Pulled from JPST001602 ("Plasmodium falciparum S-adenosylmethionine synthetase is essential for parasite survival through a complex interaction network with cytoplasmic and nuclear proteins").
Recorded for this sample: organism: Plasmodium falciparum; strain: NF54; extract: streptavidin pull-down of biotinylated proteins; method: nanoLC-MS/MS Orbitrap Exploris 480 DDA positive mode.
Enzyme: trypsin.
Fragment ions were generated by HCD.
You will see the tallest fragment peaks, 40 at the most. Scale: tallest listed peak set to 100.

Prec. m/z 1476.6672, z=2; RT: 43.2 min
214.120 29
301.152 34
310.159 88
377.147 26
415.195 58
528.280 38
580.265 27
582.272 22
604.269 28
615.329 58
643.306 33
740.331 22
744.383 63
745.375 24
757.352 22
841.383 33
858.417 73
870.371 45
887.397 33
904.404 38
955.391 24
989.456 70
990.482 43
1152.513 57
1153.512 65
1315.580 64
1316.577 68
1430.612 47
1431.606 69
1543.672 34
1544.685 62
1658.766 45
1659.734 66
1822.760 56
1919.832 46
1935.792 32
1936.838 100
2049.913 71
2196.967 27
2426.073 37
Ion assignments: y3 +K[+226.0776]NK (615.329) | y4 +E (744.383) | y5 +N (858.417) | y6 +M (989.456) | y7 +Y (1152.513) | y8 +Y (1315.580) | y9 +D (1430.612) | y10 +I (1543.672) | b3 +SNV (301.152) | b4 +N (415.195) | b5 +L (528.280) | b6 +D (643.306) | b7 +N (757.352) | b8 +F (904.404) | y5-NH3 (841.383) | b7-NH3 (740.331) | b8-NH3 (887.397) | int(NV) (214.120) | int(DNF) (377.147) | y7 13C (1153.512) | y8 13C (1316.577) | y9 13C (1431.606) | y10 13C (1544.685)
Candidate: SNVNLDNFLNYDIDYYMNEK[+226.0776]NK
ID confidence: good
Close rivals: n/a
Modifications: biotinylation on K20 | Calculated monoisotopic mass: 2951.3106 Da | Explained intensity: 58% | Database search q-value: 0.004 | Measured neutral mass: 2951.320 Da